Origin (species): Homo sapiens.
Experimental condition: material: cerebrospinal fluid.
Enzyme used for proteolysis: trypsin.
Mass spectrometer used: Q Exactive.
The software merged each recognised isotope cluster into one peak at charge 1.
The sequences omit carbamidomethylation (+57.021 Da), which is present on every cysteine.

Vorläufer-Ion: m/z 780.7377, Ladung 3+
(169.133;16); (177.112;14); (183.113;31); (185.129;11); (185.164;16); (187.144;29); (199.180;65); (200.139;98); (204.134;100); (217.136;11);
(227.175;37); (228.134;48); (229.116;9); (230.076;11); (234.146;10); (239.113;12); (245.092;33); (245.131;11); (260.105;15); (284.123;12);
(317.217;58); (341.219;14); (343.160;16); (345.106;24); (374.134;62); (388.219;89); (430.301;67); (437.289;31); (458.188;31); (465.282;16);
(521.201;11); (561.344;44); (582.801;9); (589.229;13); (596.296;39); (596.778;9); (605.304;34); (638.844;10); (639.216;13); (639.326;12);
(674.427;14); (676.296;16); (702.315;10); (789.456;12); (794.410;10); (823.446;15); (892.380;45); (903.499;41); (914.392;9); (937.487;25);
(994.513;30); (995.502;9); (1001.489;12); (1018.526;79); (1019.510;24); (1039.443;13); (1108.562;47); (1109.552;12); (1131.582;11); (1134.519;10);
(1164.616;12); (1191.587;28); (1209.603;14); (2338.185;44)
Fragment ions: no assignments
Shortlist: no confident match